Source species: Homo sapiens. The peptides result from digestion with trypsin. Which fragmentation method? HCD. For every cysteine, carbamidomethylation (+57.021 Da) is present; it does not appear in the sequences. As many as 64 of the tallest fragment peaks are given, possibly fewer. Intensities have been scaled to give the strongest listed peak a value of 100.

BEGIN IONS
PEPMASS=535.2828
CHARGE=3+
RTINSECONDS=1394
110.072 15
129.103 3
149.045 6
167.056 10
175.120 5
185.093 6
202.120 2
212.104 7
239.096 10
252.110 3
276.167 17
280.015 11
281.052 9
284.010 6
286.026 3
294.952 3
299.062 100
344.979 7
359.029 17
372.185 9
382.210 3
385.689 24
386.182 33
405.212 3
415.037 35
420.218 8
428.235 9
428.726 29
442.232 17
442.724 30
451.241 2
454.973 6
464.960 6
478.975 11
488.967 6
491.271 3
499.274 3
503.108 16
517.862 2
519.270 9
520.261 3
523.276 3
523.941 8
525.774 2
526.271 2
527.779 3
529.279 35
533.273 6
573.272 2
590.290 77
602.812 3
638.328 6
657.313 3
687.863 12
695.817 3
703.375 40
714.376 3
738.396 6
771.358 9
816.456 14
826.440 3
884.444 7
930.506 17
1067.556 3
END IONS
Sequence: QTVAHHNLLGQETR, confident
PTMs: none
Bond coverage: 13 of 13
Source protein: Cytoplasmic dynein 2 intermediate chain 1 (DYNC2I1, Q8WVS4)
Protein positions: 136-149
Observed mass: 1602.827 Da
Order taken from the database: none
Interpreted peaks:
ion	m/z
Imm-H	110.072
y1+	175.120
a2+	202.120
b2-H2O+	212.104
int. HN	252.110
y2+	276.167
b4-H2O+	382.210
b7-H2O++	385.689
b7-NH3++	386.182
y3+	405.212
b8-H2O++	442.232
b8-NH3++	442.724
b8++	451.241
b9-NH3++	499.274
b5-H2O+	519.270
b5-NH3+	520.261
y9-NH3++	525.774
y9-NH3++ M+1	526.271
b10-NH3++	527.779
prec-H2O+++	529.279
y4+	533.273
y5-NH3+	573.272
y5+	590.290
y10++	602.812
y11++	638.328
b6-NH3+	657.313
y12++	687.863
y6+	703.375
y13++	738.396
b7-NH3+	771.358
y7+	816.456
b8-NH3+	884.444
y8+	930.506
y9+	1067.556